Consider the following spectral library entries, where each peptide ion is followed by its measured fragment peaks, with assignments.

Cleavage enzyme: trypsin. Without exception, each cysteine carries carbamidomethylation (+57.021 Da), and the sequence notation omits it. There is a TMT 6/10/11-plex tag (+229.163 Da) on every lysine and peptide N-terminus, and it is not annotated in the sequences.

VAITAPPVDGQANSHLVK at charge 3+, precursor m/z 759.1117
230.170 Th / 100 "intact tag"
376.276 Th / 57 "y1"
685.444 Th / 57 "b5"
401.271 Th / 53
475.344 Th / 49 "y2"
737.937 Th / 41
1117.609 Th / 35
588.428 Th / 32 "y3"
110.072 Th / 31 "Imm-H"
614.407 Th / 30 "b4"
400.276 Th / 28 "b2"
505.318 Th / 27
373.276 Th / 23
513.360 Th / 21 "b3"
750.926 Th / 18
329.238 Th / 18 "b1"
667.433 Th / 16 "b5-H2O"
796.445 Th / 16 "y13^2 M+1"
409.208 Th / 15 "int(PPVD)"
632.307 Th / 15
697.827 Th / 14
873.486 Th / 13
725.486 Th / 12 "y4"
301.243 Th / 11 "a1"
596.396 Th / 11 "b4-H2O"
620.346 Th / 10
248.181 Th / 9
546.381 Th / 9
795.943 Th / 9 "y13^2"
617.419 Th / 8
334.221 Th / 8
363.247 Th / 8 "y4^2"
812.518 Th / 7 "y5"
816.464 Th / 7
474.332 Th / 7
483.257 Th / 7
766.361 Th / 7
594.289 Th / 6 "int(PPVDGQ)"
313.243 Th / 6
581.784 Th / 6
683.828 Th / 6
330.270 Th / 6
1318.743 Th / 6
592.269 Th / 6
697.341 Th / 5
294.181 Th / 5 "int(PPV)"
926.563 Th / 5 "y6"
473.327 Th / 5
657.449 Th / 5 "a5"
886.516 Th / 5
345.197 Th / 4
225.098 Th / 4 "int(SH)"
787.434 Th / 4 "y13-NH3^2"
178.053 Th / 4
696.341 Th / 4
997.607 Th / 4 "y7"
784.374 Th / 4
1020.558 Th / 4
618.305 Th / 4
1317.739 Th / 4
728.930 Th / 4
570.377 Th / 4
485.363 Th / 4 "a3"
169.134 Th / 4
Confidence: very strong, 99%

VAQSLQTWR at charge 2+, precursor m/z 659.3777
230.170 Th / 100 "intact tag"
175.119 Th / 52 "y1"
1161.621 Th / 49
1160.621 Th / 44
615.365 Th / 41 "b4"
329.238 Th / 38 "b1"
989.514 Th / 37 "y8"
301.243 Th / 37 "a1"
159.091 Th / 34 "Imm-W"
728.449 Th / 26 "b5"
856.508 Th / 25 "b6"
528.333 Th / 23 "b3"
1159.620 Th / 20
400.275 Th / 20 "b2"
344.171 Th / 16 "y2-NH3"
158.092 Th / 13 "y1-NH3"
597.355 Th / 11 "b4-H2O"
1088.583 Th / 11
790.419 Th / 10 "y6"
918.478 Th / 10 "y7"
188.159 Th / 10
288.133 Th / 9 "int(TW)"
361.197 Th / 9 "y2"
260.139 Th / 9 "int(TW-CO)"
327.144 Th / 8
700.454 Th / 8 "a5"
957.556 Th / 8 "b7"
637.364 Th / 7
445.218 Th / 7 "y3-NH3"
710.438 Th / 6 "b5-H2O"
1143.601 Th / 6
376.275 Th / 6
650.867 Th / 6 "p-NH3^2"
112.087 Th / 6 "Imm-R-NH3"
299.182 Th / 5
248.180 Th / 5
462.246 Th / 5 "y3"
116.071 Th / 5
745.477 Th / 5
175.156 Th / 5
828.513 Th / 5 "a6"
939.545 Th / 5 "b7-H2O"
1142.603 Th / 5
703.386 Th / 5 "y5"
913.530 Th / 5
372.280 Th / 5 "a2"
590.303 Th / 5 "y4"
650.370 Th / 5 "p-H2O^2"
212.103 Th / 4
587.372 Th / 4 "a4"
200.103 Th / 4 "int(AQ)"
132.081 Th / 4
329.181 Th / 4 "int(QSL)"
382.208 Th / 4
299.151 Th / 4
500.338 Th / 4 "a3"
269.124 Th / 3
1117.594 Th / 3
242.149 Th / 3 "int(LQ)"
929.561 Th / 3 "a7"
229.108 Th / 3
115.087 Th / 3
201.123 Th / 3 "int(SL)"
717.391 Th / 3
Confidence: very strong, 99%

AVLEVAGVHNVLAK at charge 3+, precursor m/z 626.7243
110.071 Th / 100 "Imm-H"
869.527 Th / 65 "b7"
560.396 Th / 57 "y3"
642.401 Th / 48 "b4"
447.311 Th / 47 "y2"
230.170 Th / 43 "intact tag"
376.275 Th / 42 "y1"
773.505 Th / 31 "y5"
741.469 Th / 29 "b5"
659.464 Th / 26 "y4"
610.351 Th / 24 "b10^2"
968.594 Th / 24 "b8"
252.108 Th / 20 "int(HN)"
812.506 Th / 20 "b6"
553.331 Th / 18 "b9^2"
513.359 Th / 15 "b3"
400.275 Th / 14 "b2"
120.081 Th / 11
301.206 Th / 9 "b1"
556.364 Th / 9
489.359 Th / 8
248.180 Th / 8
455.786 Th / 8 "y6^2"
940.603 Th / 7 "a8"
457.296 Th / 7
371.239 Th / 7
351.176 Th / 7 "int(VHN)"
193.096 Th / 6
910.563 Th / 6 "y6"
333.166 Th / 6
406.757 Th / 6
660.334 Th / 6
178.053 Th / 6
175.119 Th / 5
429.301 Th / 5 "y2-H2O"
248.102 Th / 5
773.425 Th / 5
659.885 Th / 5 "b11^2"
1095.669 Th / 5
596.354 Th / 5
614.407 Th / 5 "a4"
539.334 Th / 4
186.123 Th / 4
697.433 Th / 4
207.088 Th / 4
784.469 Th / 4
713.476 Th / 4 "a5"
435.268 Th / 4
247.129 Th / 4
210.025 Th / 4
756.482 Th / 4 "y5-NH3"
184.097 Th / 3
559.293 Th / 3
334.160 Th / 3
781.478 Th / 3
675.424 Th / 3
919.546 Th / 3
249.123 Th / 3
372.281 Th / 3 "a2"
447.276 Th / 3 "y6-NH3^2"
570.382 Th / 3
273.212 Th / 3 "a1"
166.061 Th / 3
604.387 Th / 3
Confidence: very strong, 99%